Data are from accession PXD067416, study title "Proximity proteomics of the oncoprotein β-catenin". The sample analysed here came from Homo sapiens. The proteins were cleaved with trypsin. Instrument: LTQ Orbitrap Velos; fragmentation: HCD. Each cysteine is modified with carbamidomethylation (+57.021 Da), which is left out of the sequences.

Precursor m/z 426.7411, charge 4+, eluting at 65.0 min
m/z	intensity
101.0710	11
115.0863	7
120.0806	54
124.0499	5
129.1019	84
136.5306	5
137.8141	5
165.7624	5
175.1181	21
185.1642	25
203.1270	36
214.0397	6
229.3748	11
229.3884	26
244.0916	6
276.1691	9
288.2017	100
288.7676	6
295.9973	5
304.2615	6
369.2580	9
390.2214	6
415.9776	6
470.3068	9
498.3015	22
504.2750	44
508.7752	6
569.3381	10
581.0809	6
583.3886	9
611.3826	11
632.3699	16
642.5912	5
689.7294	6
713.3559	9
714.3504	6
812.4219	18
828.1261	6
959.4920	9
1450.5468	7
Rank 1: LVREIAQDFKTDLR (0.99)
Error: -0.8 ppm
Neutral mass: 1702.935 Da
Assigned peaks:
ion	m/z
imm. Q	101.0710
imm. F	120.0806
y1	175.1181
a2	185.1642
int(QD)	244.0916
int(FK)	276.1691
y2	288.2017
b3	369.2580
y6(2+)	390.2214
a4	470.3068
b4	498.3015
y4	504.2750
a5	583.3886
b5	611.3826
y5	632.3699